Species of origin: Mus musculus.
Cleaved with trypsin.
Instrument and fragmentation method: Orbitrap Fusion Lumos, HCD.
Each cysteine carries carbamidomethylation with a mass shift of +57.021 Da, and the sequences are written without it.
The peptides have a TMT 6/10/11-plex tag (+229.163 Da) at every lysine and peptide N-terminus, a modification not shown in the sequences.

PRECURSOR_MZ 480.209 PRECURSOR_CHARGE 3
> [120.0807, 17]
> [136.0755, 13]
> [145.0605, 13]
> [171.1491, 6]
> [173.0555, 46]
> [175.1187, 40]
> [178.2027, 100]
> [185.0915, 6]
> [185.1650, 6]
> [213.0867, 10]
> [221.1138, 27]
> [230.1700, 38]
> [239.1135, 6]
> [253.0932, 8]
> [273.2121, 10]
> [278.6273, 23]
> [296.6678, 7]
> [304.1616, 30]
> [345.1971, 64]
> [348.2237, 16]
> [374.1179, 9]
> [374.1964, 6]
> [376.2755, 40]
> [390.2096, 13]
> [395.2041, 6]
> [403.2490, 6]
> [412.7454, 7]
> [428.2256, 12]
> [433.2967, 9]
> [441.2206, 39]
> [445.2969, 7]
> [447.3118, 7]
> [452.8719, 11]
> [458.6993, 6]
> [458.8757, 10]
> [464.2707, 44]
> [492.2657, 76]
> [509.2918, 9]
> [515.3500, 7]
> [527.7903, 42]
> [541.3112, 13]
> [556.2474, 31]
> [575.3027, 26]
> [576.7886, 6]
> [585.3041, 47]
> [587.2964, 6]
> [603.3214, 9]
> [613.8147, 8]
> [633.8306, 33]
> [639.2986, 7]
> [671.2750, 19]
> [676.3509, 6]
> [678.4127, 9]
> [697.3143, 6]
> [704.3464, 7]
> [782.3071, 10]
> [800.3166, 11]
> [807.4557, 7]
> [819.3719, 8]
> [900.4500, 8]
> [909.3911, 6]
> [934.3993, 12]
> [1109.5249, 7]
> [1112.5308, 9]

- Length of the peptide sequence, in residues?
  A total of 9 residues.

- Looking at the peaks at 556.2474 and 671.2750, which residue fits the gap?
  The spacing comes out at 115.0276. That corresponds to aspartate (D), residue mass 115.0269.

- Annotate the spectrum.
  175.1187 y1 +R, 304.1616 y2 +E, 441.2206 y3 +H, 221.1138 y3^2, 556.2474 y4 +D, 278.6273 y4^2, 671.2750 y5 +D, 800.3166 y6 +E, 345.1971 b1 +D, 492.2657 b2 +F, 639.2986 b3 +M[Oxidation], 782.3071 y6-18, 575.3027 b3-64, 704.3464 b4-64, 819.3719 b5-64, 934.3993 b6-64, 464.2707 a2, 458.8757 parent-64^3, 120.0807 imm(F), 230.1700 cleaved tag

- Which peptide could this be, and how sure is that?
  1. DFM[Oxidation]EDDHER, very strong, 99%

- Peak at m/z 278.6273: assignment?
  Identity of m/z 278.6273: y4^2 - the last 4 residues (DHER), charge 2+.

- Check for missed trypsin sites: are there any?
  None present.

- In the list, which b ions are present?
  b1, b2 and b3.

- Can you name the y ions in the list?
  y1, y2, y3, y4, y5 and y6.